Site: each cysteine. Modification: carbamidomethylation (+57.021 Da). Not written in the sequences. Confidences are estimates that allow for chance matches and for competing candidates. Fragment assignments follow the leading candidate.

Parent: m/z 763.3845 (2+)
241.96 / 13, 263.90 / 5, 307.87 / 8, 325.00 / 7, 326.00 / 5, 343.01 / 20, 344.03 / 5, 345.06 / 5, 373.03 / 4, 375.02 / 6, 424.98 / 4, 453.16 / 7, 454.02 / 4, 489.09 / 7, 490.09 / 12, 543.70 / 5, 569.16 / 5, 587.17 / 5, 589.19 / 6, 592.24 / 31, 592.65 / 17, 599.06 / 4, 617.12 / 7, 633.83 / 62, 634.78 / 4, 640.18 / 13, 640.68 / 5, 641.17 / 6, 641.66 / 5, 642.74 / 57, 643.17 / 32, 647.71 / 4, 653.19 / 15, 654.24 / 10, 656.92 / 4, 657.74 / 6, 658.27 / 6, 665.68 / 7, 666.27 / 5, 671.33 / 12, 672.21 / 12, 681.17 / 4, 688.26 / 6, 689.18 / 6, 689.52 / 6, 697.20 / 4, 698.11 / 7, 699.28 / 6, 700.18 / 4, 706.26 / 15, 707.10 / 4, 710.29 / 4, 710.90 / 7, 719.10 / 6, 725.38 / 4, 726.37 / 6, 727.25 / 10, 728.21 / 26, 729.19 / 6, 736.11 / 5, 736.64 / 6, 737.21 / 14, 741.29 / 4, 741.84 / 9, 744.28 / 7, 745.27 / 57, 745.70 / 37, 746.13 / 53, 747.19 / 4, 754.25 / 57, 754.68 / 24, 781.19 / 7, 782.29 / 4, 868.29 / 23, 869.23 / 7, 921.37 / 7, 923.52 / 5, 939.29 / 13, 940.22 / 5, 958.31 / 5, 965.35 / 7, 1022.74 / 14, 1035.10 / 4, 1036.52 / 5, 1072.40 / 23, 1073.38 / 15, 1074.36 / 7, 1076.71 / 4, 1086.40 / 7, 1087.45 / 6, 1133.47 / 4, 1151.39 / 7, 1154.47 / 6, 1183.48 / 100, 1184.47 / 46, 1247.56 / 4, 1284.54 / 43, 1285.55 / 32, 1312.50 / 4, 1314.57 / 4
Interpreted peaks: y4 (490.09) | y5 +Y (653.19) | y6 +Q (781.19) | y7 +S (868.29) | y8 +A (939.29) | y9 +F (1086.40) | y9++ (543.70) | y10 +P (1183.48) | y10++ (592.24) | y11 +T (1284.54) | y11++ (642.74) | b2 +IQ (241.96) | b3 +T (343.01) | b5 +PF (587.17) | b6 +A (658.27) | b7 +S (745.27) | b9 +QY (1036.52) | b10 +D (1151.39) | y8-H2O (921.37) | y11-H2O++ (633.83) | b3-H2O (325.00) | b5-H2O (569.16) | b6-H2O (640.18) | b7-H2O (727.25) | b7-NH3 (728.21) | b10-H2O (1133.47) | precursor-H2O++ (754.25) | b7-NH3 M+1 (729.19) | y6 M+1 (782.29) | y7 M+1 (869.23) | y8 M+1 (940.22) | y9 M+1 (1087.45) | y10 M+1 (1184.47) | y11 M+1 (1285.55)
Match: IQTPFASQYDSLR (0.50); or LQTPFASQYDSLR (0.50)
I/L variants: identical fragment masses.
Observed mass: 1524.754 Da

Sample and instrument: The sample is from Rhizobium cf. leguminosarum. Sample details: material: whole cell lysate; treatment: sulfoquinovose. The digesting enzyme was trypsin. MS instrument: LTQ Orbitrap Elite | fragmentation: CID. Fragment tolerance: 0.5 m/z.